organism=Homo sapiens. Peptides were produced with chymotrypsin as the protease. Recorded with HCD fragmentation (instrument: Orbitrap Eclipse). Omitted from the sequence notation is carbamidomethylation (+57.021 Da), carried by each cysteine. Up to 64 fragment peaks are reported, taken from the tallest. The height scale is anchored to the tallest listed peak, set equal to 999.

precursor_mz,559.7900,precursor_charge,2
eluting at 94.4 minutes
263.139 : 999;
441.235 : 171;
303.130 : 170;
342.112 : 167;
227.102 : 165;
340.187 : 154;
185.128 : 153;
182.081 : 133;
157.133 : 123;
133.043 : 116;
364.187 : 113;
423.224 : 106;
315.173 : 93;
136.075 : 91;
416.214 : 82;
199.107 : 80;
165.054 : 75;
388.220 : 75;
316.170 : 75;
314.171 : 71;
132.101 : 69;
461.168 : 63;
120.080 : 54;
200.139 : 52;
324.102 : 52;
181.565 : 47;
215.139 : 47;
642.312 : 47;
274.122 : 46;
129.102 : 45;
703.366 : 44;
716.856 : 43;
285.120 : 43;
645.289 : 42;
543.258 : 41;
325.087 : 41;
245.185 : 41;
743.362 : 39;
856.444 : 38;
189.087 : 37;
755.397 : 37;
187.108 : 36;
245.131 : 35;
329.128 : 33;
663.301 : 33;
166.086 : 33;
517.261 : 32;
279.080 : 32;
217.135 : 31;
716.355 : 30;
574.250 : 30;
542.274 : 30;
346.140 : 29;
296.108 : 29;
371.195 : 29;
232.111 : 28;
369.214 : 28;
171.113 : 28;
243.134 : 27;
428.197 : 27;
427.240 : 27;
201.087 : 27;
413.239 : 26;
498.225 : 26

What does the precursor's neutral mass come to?
The neutral mass is 1117.565 Da, from (m/z − 1.00728) × 2.

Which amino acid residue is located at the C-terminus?
Phenylalanine, i.e. F.

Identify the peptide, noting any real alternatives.
TSNIPEITPF (prob. 99%)

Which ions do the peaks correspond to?
166.086 y1, 263.139 y2, 364.187 y3, 703.366 y6, 189.087 b2, 303.130 b3, 416.214 b4, 642.312 b6, 755.397 b7, 856.444 b8, 285.120 b3-H2O, 388.220 a4, 340.187 internal IPE, 441.235 internal PEIT, 120.080 Imm-F

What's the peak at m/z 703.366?
m/z 703.366, ion y6, the last 6 residues (PEITPF), charge 1+.